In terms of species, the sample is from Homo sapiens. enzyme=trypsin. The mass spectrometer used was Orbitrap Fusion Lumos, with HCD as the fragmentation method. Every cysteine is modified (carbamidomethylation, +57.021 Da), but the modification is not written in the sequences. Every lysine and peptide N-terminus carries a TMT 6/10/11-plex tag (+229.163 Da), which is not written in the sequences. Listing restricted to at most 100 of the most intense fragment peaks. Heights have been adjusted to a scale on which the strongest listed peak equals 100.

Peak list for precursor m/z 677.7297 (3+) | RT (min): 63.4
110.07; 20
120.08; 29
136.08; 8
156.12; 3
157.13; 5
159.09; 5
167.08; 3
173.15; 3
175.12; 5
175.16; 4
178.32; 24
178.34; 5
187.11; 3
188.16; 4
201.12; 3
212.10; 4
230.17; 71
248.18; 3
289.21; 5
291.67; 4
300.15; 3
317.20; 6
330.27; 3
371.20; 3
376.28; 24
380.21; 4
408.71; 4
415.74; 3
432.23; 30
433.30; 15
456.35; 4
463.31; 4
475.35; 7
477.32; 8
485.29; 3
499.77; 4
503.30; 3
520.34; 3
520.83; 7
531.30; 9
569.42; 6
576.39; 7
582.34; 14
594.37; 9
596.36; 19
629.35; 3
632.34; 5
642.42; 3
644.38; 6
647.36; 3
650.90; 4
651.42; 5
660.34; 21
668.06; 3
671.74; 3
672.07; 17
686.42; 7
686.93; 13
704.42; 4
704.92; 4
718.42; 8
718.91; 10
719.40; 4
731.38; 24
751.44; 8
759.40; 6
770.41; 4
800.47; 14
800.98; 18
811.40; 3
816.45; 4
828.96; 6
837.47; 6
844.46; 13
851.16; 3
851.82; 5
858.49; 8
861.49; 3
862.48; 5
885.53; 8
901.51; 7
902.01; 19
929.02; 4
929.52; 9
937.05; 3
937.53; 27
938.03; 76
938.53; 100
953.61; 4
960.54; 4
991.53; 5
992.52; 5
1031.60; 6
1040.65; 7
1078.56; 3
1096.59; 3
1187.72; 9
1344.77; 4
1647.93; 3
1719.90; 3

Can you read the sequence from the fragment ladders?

In neutral form, the 3+ precursor at m/z 677.7297 has a mass of 2030.167 Da.

The y-ion series, read from the C-terminus, with a start of 19.018 (water plus a proton):
y1 376.28: +357.26 = K(+229.16)
y2 433.30: +57.02 = G
y3 596.36: +163.06 = Y
y4 953.61: +357.25 = K(+229.16)
y5 1040.65: +87.04 = S
y6 1187.72: +147.07 = F
Taking the last y ion from MH+ leaves 843.45 = a stretch of undetermined residues

Take a proton (1.007) as the start and read the b series from the N-terminus:
b1 317.20: +316.19 = S with the terminal +229.16
b2 432.23: +115.03 = D
b3 531.30: +99.07 = V
b4 660.34: +129.04 = E
b5 731.38: +71.04 = A
b6 844.46: +113.08 = L/I
b7 991.53: +147.07 = F
b8 1078.56: +87.03 = S

Answer: the peptide is SDVEAIFSKYGK, with calculated mass 2030.166 Da. Caveat: nothing in these steps tells L from I.

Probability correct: 99%
Ions assigned:
120.08 → imm(F)
136.08 → imm(Y)
230.17 → tag ion
289.21 → a(1)
300.15 → int. VEA
317.20 → b(1)
376.28 → y(1)
432.23 → b(2)
433.30 → y(2)
477.32 → y(4)(2+)
503.30 → a(3)
520.83 → y(5)(2+)
531.30 → b(3)
594.37 → y(6)(2+)
596.36 → y(3)
632.34 → a(4)
650.90 → y(7)(2+)
660.34 → b(4)
686.42 → y(8)(2+)
718.42 → b(9)(2+)
718.91 → b(9)(2+)+i
731.38 → b(5)
800.47 → y(10)(2+)
800.98 → y(10)(2+)+i
844.46 → b(6)
953.61 → y(4)
991.53 → b(7)
1040.65 → y(5)
1078.56 → b(8)
1187.72 → y(6)